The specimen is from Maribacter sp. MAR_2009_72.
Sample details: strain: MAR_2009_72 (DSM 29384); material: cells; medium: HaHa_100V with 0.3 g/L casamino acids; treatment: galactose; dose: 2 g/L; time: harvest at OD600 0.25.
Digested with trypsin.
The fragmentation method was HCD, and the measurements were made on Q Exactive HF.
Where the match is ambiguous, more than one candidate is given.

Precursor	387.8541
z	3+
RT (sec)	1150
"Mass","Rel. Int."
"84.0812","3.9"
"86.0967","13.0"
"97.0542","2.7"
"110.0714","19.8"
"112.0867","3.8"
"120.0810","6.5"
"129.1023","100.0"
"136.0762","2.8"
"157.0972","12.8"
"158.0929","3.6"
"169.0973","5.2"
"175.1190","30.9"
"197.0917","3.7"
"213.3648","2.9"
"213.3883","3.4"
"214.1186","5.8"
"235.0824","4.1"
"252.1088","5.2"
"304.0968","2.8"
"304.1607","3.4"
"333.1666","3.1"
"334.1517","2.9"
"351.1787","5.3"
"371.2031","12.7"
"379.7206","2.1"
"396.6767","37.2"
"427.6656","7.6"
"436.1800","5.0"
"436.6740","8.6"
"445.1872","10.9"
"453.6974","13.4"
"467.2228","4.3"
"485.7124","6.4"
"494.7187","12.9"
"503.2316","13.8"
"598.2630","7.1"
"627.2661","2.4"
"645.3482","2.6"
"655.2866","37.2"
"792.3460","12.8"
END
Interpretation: GVVNHGMYER 99%
Explained intensity: 79%
Stretches of unproven order: G1-V2
Fragment assignments:
175.1190  y1+
304.1607  y2+
467.2228  y3+
598.2630  y4+
655.2866  y5+
792.3460  y6+
396.6767  y6++
453.6974  y7++
503.2316  y8++
157.0972  b2+
158.0929  y1-NH3+
445.1872  y7-NH3++
494.7187  y8-NH3++
485.7124  b9-NH3++
129.1023  a2+
214.1186  int. VN
252.1088  int. NH
351.1787  int. VNH
110.0714  immonium H
112.0867  immonium R-NH3
136.0762  immonium Y